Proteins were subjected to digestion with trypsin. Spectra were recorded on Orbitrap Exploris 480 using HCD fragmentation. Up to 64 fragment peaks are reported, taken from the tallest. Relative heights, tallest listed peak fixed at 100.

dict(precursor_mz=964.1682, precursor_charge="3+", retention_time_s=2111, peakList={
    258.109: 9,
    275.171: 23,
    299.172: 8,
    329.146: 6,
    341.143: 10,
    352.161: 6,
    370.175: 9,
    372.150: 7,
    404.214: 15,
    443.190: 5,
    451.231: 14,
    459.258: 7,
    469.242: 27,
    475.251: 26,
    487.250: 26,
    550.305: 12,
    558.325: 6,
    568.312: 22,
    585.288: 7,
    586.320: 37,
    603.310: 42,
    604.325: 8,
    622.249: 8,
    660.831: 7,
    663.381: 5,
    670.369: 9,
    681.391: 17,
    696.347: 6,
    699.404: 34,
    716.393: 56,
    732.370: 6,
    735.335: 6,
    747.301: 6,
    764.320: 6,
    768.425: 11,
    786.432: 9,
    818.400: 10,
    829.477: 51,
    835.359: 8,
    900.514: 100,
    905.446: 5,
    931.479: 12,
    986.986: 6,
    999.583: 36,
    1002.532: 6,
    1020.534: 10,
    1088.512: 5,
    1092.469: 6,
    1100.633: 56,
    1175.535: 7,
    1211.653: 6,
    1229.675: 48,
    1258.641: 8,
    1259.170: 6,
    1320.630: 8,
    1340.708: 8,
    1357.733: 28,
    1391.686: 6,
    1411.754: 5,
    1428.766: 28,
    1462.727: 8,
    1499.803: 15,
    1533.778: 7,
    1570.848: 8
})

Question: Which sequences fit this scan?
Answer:
#1 AGASTVVISYAGNEAAAQETVALLQAEGAK	0.99

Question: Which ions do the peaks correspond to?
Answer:
* 275.171 = y3
* 404.214 = y4
* 475.251 = y5
* 603.310 = y6
* 716.393 = y7
* 829.477 = y8
* 900.514 = y9
* 999.583 = y10
* 1100.633 = y11
* 1229.675 = y12
* 1357.733 = y13
* 1428.766 = y14
* 1499.803 = y15
* 1570.848 = y16
* 487.250 = b6
* 586.320 = b7
* 699.404 = b8
* 786.432 = b9
* 1020.534 = b11
* 1320.630 = b14
* 1391.686 = b15
* 1462.727 = b16
* 1211.653 = y12-H2O
* 1340.708 = y13-NH3
* 670.369 = y13-H2O++
* 1411.754 = y14-NH3
* 370.175 = b5-H2O
* 469.242 = b6-H2O
* 568.312 = b7-H2O
* 681.391 = b8-H2O
* 768.425 = b9-H2O
* 931.479 = b10-H2O
* 1002.532 = b11-H2O
* 459.258 = a6
* 558.325 = a7
* 258.109 = int. QE
* 329.146 = int. AQE
* 372.150 = int. AGNE

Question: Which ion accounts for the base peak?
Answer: The identity of the m/z 900.514 peak is y9: the last 9 residues (ALLQAEGAK), charge 1+.

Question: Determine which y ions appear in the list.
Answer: y3, y4, y5, y6, y7, y8, y9, y10, y11, y12, y13, y14, y15 and y16.